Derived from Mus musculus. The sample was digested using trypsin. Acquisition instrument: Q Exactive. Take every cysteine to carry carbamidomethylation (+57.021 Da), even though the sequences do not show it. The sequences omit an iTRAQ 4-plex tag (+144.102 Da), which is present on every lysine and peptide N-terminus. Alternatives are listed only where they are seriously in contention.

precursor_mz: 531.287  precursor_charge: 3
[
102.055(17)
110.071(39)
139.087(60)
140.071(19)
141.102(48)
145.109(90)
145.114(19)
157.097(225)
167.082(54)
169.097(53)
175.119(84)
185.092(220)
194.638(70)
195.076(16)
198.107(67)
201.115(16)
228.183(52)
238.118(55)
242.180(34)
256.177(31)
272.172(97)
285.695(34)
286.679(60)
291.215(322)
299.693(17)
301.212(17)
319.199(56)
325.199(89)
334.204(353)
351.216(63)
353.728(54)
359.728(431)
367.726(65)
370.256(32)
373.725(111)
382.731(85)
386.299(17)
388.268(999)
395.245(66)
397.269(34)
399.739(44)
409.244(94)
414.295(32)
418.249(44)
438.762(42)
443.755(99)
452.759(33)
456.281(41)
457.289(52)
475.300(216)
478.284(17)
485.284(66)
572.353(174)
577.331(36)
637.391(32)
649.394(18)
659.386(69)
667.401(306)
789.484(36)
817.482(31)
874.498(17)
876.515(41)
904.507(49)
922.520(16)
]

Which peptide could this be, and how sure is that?
RLPSS(ph)PASPSPK
Posterior probability: 95%

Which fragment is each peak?
y1 +K = 291.215 | y2 +P = 388.268 | y2 2+ = 194.638 | y3 +S = 475.300 | y4 +P = 572.353 | y4 2+ = 286.679 | y5 +S = 659.386 | b1 +R = 301.212 | b2 +L = 414.295 | b3 2+ +P = 256.177 | b4 2+ +S = 299.693 | y2-H2O = 370.256 | y3-H2O = 457.289 | b2-NH3 = 397.269 | b5-H3PO4 = 667.401 | b5-H3PO4 2+ = 334.204 | b6-H3PO4 2+ = 382.731 | b7-H3PO4 2+ = 418.249 | b8-H3PO4 = 922.520 | a2 = 386.299 | internal-PA-CO = 141.102 | internal-PS-CO = 157.097 | internal-PS-H2O = 167.082 | internal-PA = 169.097 | internal-PS = 185.092 | intact tag = 145.109